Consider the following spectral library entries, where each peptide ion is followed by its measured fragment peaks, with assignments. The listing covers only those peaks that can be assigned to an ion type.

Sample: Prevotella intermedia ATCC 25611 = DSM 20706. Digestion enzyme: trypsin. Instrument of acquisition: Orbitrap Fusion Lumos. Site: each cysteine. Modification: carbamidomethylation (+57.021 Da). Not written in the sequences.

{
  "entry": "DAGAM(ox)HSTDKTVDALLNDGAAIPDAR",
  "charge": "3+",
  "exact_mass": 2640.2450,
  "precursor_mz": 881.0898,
  "peak_list": [[110.0709, 16, "Imm-H"], [159.0762, 8, "a2"], [173.1281, 9, "TV-CO internal"], [175.1187, 24, "y1"], [187.0711, 10, "b2"], [201.1234, 6, "TV internal"], [213.0863, 6, "PD internal"], [228.1339, 5, "LN internal"], [244.0928, 15, "b3"], [246.1559, 100, "y2"], [300.1553, 7, "DAL internal"], [315.1302, 12, "b4"], [441.2097, 15, "y4-NH3"], [456.2460, 5, "LLND internal"], [458.2362, 42, "y4"], [557.2355, 7, "b11-H2O(2+)"], [566.2394, 5, "b11(2+)"], [566.7417, 5, "b11(2+) isotope"], [571.3196, 15, "y5"], [599.2257, 9, "b6"], [606.7706, 6, "b12-H2O(2+)"], [615.7756, 8, "b12(2+)"], [642.3572, 25, "y6"], [673.2925, 7, "b13(2+)"], [708.8078, 8, "b14(2+)"], [713.3945, 13, "y7"], [756.3416, 6, "b15-H2O(2+)"], [765.3536, 7, "b15(2+)"], [770.4156, 69, "y8"], [787.3063, 7, "b8"], [885.4424, 32, "y9"], [902.3317, 15, "b9"], [982.4616, 11, "y10-NH3"], [999.4855, 75, "y10"], [1030.4257, 8, "b10"], [1112.5703, 38, "y11"], [1225.6533, 10, "y12"], [1296.6855, 8, "y13"], [1411.7208, 7, "y14"]]
}
Confidence: highly likely
Could also be: DAGAMH(ox)STDKTVDALLNDGAAIPDAR (less likely)

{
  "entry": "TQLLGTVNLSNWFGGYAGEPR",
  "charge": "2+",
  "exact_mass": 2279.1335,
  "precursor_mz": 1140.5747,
  "peak_list": [[175.1186, 12, "y1"], [214.1183, 13, "VN internal"], [228.1344, 8, "NL internal"], [230.1133, 100, "b2"], [255.1450, 9, "y2-NH3"], [272.1716, 79, "y2"], [325.1871, 6, "b3-H2O"], [343.1974, 54, "b3"], [355.1613, 8, "AGEP internal"], [458.2360, 12, "y4"], [529.2739, 13, "y5"], [596.3397, 7, "b6-H2O"], [692.3340, 7, "y6"], [749.3591, 10, "y7"], [806.3788, 43, "y8"], [953.4467, 40, "y9"], [1253.5695, 23, "y11"], [1340.6008, 60, "y12"], [1453.6848, 25, "y13"], [1550.7040, 10, "y14-NH3"], [1567.7278, 60, "y14"], [1666.7936, 23, "y15"], [1767.8364, 11, "y16"], [1824.8629, 43, "y17"], [1937.9469, 9, "y18"]]
}
Confidence: almost certain

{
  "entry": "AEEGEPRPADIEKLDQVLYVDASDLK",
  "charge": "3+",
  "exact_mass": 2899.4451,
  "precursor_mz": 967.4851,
  "peak_list": [[129.1020, 100, "y1-H2O"], [130.0860, 22, "y1-NH3"], [136.0755, 43, "Imm-Y"], [147.1127, 40, "y1"], [173.0919, 24, "a2"], [200.1393, 10, "QV-CO internal"], [201.0870, 27, "b2"], [201.1232, 14, "DI-CO internal"], [228.1345, 11, "QV internal"], [229.1186, 9, "DI internal"], [244.0930, 14, "DQ internal"], [260.1970, 45, "y2"], [277.1553, 13, "LY internal"], [343.1617, 10, "DQV internal"], [357.1768, 12, "LDQ internal"], [375.2234, 9, "y3"], [376.2217, 12, "VLY internal"], [462.2585, 13, "y4"], [533.2932, 32, "y5"], [648.3206, 23, "y6"], [747.3901, 25, "y7"], [759.3826, 27, "b14-H2O(2+)"], [768.3895, 25, "b14(2+)"], [825.9049, 23, "b15(2+)"], [889.9322, 9, "b16(2+)"], [890.4280, 12, "b16(2+) isotope"], [910.4541, 47, "y8"], [1023.5366, 56, "y9"], [1052.4663, 66, "b10"], [1122.6060, 23, "y10"], [1165.5553, 17, "b11"], [1233.6414, 12, "y11-NH3"], [1266.5995, 20, "a12"], [1294.5924, 70, "b12"], [1365.6892, 22, "y12"], [1422.6876, 17, "b13"], [1650.8018, 10, "b15"]]
}
Confidence: almost certain

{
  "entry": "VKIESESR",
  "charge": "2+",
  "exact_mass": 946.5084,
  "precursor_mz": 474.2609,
  "peak_list": [[84.0804, 10, "Imm-K-NH3"], [86.0960, 5, "Imm-L/I"], [101.1069, 2, "Imm-K"], [158.0921, 2, "y1-NH3"], [175.1187, 6, "y1"], [211.1439, 2, "b2-NH3"], [215.1389, 1, "IE-CO internal"], [228.1705, 16, "b2"], [243.1338, 2, "IE internal"], [245.1243, 3, "y2-NH3"], [262.1508, 15, "y2"], [323.2442, 2, "b3-H2O"], [341.2547, 7, "b3"], [391.1936, 2, "y3"], [416.2143, 6, "y7-NH3(2+)"], [424.7274, 27, "y7(2+)"], [461.1991, 2, "y4-NH3"], [478.2256, 18, "y4"], [589.2581, 4, "y5-H2O"], [607.2683, 43, "y5"], [702.3415, 3, "y6-H2O"], [703.3292, 3, "y6-NH3"], [720.3523, 100, "y6"], [848.4471, 5, "y7"]]
}
Confidence: almost certain